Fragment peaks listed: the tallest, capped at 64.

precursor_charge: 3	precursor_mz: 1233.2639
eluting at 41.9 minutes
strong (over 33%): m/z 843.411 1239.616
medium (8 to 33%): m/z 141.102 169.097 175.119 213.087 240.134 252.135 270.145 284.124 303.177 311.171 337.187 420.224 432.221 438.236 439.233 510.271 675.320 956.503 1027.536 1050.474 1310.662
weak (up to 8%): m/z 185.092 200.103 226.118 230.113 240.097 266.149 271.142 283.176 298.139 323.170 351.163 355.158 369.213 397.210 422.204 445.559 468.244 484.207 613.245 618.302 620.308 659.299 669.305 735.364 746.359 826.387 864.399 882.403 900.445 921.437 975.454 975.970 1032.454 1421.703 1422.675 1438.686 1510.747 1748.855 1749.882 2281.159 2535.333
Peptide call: PAPATPAEGEEPSTSGTQQLPAAAQAPDALPAGWEQR
Certainty: very strong
Modified residues: none
Error: +1.2 ppm
Matched intensity: 87%
Protein match: NEDD4-like E3 ubiquitin-protein ligase WWP2 (WWP2, O00308)
Position in protein: 273-309
Protein's organism: Homo sapiens
Measured neutral mass: 3696.770 Da
Stretches of unproven order: P1-A2, P6-E8, G9-E10, P12-L20, P21-A24, P27-D28
Peak assignments:
ion	m/z
a2	141.102
b2	169.097
y1	175.119
int. PS	185.092
int. AQ	200.103
int. PD	213.087
int. PAG	226.118
int. TQ	230.113
int. APA	240.134
int. PAT-H2O	252.135
b3	266.149
int. PAT	270.145
int. AAQ	271.142
int. APD	284.124
int. PAE	298.139
y2	303.177
int. PAAA	311.171
b4	337.187
int. PDAL	397.210
b5-H2O	420.224
y7++	422.204
y3	432.221
b5	438.236
int. PAAAQ	439.233
int. PAEGE	484.207
int. PAAAQA	510.271
int. PAEGEE	613.245
y4	618.302
y11++	620.308
y5	675.320
b8	735.364
y6	746.359
y7-NH3	826.387
y7	843.411
b10	921.437
y8	956.503
y9	1027.536
b11-H2O	1032.454
b11	1050.474
y11	1239.616
y12	1310.662
y13-NH3	1421.703
y13	1438.686
y17	1748.855

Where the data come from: The analysed material came from Homo sapiens. Fragmented using HCD.